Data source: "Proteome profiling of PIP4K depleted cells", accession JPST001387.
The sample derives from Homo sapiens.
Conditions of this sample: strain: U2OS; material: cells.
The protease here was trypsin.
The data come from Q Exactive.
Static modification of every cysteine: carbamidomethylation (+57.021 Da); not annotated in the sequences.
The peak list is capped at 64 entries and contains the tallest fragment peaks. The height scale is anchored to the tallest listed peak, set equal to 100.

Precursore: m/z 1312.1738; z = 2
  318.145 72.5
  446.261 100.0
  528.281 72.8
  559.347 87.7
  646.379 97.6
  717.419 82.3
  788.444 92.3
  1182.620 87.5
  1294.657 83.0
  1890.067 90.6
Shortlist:
1) GMAPYGPLAASSLLSQQYAASLGLEK (90%)
Molecular formula: C117H187N29O37S
Error: -1.3 ppm
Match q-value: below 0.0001
Source protein: Isoform 2 of Protein LSM14 homolog B (LSM14B, Q9BX40-2)
Protein positions: 119-144
Organism: Homo sapiens
Measured neutral mass: 2622.333 Da
Order not fixed by the main ion series: G1-A3, P4-L14, S15-Y18, G23-K26
Ion assignments:
  318.145 72.5 = int. PYG
  446.261 100.0 = y4
  528.281 72.8 = int. PYGPL
  559.347 87.7 = y5
  646.379 97.6 = y6
  717.419 82.3 = y7
  788.444 92.3 = y8
  1182.620 87.5 = y23(2+)
  1294.657 83.0 = y12
  1890.067 90.6 = unassigned